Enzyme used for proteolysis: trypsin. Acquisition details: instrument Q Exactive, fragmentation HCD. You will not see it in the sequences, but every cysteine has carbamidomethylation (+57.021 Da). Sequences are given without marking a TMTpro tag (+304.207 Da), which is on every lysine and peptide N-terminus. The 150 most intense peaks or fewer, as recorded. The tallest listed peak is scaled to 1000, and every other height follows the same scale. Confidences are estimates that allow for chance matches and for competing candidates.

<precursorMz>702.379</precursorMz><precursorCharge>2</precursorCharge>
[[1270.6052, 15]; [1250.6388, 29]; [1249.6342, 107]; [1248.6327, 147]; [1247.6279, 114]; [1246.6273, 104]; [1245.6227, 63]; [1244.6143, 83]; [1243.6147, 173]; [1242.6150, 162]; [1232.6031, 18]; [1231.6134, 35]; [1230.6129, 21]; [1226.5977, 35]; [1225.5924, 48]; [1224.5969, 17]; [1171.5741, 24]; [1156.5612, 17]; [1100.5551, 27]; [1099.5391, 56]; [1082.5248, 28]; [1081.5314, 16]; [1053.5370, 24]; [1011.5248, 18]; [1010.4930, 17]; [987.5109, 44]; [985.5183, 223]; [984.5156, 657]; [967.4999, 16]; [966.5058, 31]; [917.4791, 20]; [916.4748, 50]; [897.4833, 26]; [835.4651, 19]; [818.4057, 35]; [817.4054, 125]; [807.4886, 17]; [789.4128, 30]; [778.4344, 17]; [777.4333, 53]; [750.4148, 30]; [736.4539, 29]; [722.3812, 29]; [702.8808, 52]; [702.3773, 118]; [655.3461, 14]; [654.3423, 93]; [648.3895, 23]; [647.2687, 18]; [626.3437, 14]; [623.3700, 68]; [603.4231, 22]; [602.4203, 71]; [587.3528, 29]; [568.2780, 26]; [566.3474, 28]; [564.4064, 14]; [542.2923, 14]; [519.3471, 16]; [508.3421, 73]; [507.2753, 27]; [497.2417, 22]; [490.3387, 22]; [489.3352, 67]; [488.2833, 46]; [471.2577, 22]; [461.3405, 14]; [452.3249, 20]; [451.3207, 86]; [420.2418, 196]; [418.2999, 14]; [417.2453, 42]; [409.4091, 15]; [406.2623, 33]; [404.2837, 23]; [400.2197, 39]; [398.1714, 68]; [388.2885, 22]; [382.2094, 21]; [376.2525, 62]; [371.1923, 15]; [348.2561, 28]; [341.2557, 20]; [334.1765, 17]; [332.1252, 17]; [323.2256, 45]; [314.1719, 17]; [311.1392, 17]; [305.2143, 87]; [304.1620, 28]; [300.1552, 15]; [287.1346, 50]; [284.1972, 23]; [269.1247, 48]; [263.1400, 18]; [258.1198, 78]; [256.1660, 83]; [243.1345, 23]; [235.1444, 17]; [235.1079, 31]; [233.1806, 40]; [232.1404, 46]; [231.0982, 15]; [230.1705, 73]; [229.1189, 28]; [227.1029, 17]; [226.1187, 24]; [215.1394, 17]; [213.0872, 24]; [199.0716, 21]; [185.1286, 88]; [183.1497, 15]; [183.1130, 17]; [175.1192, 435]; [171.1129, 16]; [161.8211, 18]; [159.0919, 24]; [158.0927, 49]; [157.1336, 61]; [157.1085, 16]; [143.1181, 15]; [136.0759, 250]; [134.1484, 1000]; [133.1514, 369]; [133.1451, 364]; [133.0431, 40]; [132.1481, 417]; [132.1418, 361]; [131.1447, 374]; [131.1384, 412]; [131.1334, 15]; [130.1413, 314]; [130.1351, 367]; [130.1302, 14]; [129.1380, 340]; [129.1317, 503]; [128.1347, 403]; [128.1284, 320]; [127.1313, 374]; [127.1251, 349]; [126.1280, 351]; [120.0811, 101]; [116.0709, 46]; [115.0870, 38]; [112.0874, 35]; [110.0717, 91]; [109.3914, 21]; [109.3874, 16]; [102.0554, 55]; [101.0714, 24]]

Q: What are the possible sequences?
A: N(+0.98)SFYVALER
Confidence in the match: confident, 99%

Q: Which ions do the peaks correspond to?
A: imm(E) = 102.0554 | imm(R-NH3) = 112.0874 | imm(F) = 120.0811 | reporter ion = 126.1280 | reporter ion = 127.1251 | reporter ion = 127.1313 | reporter ion = 128.1284 | reporter ion = 128.1347 | reporter ion = 129.1317 | reporter ion = 129.1380 | reporter ion = 130.1302 | reporter ion = 130.1351 | reporter ion = 130.1413 | reporter ion = 131.1334 | reporter ion = 131.1384 | reporter ion = 131.1447 | reporter ion = 132.1418 | reporter ion = 132.1481 | reporter ion = 133.1451 | reporter ion = 133.1514 | reporter ion = 134.1484 | imm(Y) = 136.0759 | int. VA-CO = 143.1181 | y1-H2O = 157.1085 | int. AL-CO = 157.1336 | y1-NH3 = 158.0927 | int. VA = 171.1129 | y1 = 175.1192 | int. AL = 185.1286 | int. LE-CO = 215.1394 | int. SF = 235.1079 | int. YV-CO = 235.1444 | int. LE = 243.1345 | int. YV = 263.1400 | int. VAL = 284.1972 | y2-NH3 = 287.1346 | y2 = 304.1620 | whole tag = 305.2143 | int. FY = 311.1392 | int. ALE = 314.1719 | int. YVA = 334.1765 | int. SFY = 398.1714 | y3-NH3 = 400.2197 | y3 = 417.2453 | b1 = 420.2418 | y4-NH3 = 471.2577 | y4 = 488.2833 | int. SFYV = 497.2417 | b2 = 507.2753 | y5 = 587.3528 | a3 = 626.3437 | b3 = 654.3423 | b3 13C = 655.3461 | parent++ = 702.3773 | parent++ 13C = 702.8808 | y6 = 750.4148 | a4 = 789.4128 | b4 = 817.4054 | b4 13C = 818.4057 | y7 = 897.4833 | b5 = 916.4748 | b5 13C = 917.4791 | y8-H2O = 966.5058 | y8 = 984.5156 | y8 13C = 985.5183 | b6 = 987.5109

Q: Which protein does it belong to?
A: Guanine nucleotide exchange factor MSS4 (RABIF, P47224), residues 111 to 119.

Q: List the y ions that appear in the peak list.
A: y1, y2, y3, y4, y5, y6, y7 and y8.